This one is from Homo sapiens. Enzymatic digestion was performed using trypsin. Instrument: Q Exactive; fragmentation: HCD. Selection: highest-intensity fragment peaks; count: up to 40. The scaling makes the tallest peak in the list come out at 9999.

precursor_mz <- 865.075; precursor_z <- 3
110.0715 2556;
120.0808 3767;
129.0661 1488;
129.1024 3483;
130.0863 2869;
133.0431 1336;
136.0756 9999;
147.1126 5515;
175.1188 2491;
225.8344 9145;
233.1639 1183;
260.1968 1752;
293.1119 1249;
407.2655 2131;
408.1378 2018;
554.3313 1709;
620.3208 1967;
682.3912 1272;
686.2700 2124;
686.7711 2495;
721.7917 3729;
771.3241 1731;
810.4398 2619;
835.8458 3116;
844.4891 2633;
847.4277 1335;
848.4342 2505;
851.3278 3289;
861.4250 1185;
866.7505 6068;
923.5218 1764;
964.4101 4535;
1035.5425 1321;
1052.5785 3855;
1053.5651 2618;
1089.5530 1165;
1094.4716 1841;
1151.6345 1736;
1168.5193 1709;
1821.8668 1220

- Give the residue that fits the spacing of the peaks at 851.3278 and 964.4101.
  The distance between the peaks is 113.0823, which fits the residue mass of leucine or isoleucine (L/I), 113.0841.

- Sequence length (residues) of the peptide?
  Number of residues: 21.

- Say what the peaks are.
  imm Y (136.0756); y1+ (147.1126); b8+ (964.4101); y8+ (1052.5785); imm F (120.0808); b12++ (721.7917); y1-H2O+ (129.1024); b7+ (851.3278); b14++ (835.8458); y1-NH3+ (130.0863); y6+ (810.4398); b11++ isotope (686.7711); y3+ (407.2655); b11++ (686.2700); int. YED (408.1378); y7+ (923.5218); y2+ (260.1968); y9+ (1151.6345); b13++ (771.3241); y4+ (554.3313); y8-NH3+ (1035.5425); y5+ (682.3912); int. YE (293.1119)

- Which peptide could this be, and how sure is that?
  M[Oxidation]N[Deamidated]RTDSEIYEDAVELQQFFIK
Match probability: 90%

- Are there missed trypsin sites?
  Missed cleavage count: 1; located after R3.